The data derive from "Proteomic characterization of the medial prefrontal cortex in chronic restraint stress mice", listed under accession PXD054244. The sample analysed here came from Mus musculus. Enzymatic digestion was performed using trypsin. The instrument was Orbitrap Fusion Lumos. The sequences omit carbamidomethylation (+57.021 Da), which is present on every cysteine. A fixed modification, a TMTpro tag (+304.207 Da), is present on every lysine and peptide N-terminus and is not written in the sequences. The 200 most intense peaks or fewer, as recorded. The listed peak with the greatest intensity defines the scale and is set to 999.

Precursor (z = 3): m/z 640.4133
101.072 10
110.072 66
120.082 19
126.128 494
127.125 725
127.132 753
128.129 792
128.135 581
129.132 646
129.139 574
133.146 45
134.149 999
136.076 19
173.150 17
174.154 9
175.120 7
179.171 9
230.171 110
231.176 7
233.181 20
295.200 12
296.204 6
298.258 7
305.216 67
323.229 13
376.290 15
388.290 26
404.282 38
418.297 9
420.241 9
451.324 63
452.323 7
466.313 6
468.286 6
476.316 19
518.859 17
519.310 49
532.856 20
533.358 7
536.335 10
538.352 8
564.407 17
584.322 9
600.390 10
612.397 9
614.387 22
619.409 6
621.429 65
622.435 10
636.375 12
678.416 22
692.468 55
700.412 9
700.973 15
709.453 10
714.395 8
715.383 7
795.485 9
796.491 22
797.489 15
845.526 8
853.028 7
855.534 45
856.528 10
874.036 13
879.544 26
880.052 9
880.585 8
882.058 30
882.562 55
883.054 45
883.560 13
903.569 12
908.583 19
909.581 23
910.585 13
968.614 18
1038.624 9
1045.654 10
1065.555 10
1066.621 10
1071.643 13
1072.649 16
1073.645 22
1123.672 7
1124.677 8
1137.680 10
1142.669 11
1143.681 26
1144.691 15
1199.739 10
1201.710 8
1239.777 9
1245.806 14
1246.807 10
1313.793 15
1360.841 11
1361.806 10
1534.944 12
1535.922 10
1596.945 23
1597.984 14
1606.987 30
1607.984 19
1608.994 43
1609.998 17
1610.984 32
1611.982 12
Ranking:
* VDKLYAGLK	0.99
Mods: only the fixed ones | Calculated mass: 1918.2073 Da | Intensity explained: 83% | Backbone bonds with an ion: 8 of 8 | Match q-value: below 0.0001 | Protein match: Spectrin beta chain, non-erythrocytic 1 (Sptbn1, Q62261) | Precursor neutral mass: 1918.218 Da | Order not fixed by the main ion series: none
Peak annotations:
126.128 → reporter
127.125 → reporter
127.132 → reporter
128.129 → reporter
128.135 → reporter
129.132 → reporter
129.139 → reporter
133.146 → reporter
134.149 → reporter
136.076 → imm Y
305.216 → intact tag
376.290 → a1
404.282 → b1
451.324 → y1
452.323 → y1+i
476.316 → b3^2
519.310 → b2
532.856 → b4^2
533.358 → b4^2+i
564.407 → y2
614.387 → b5^2
621.429 → y3
622.435 → y3+i
678.416 → b7^2
692.468 → y4
700.973 → y7^2
855.534 → y5
968.614 → y6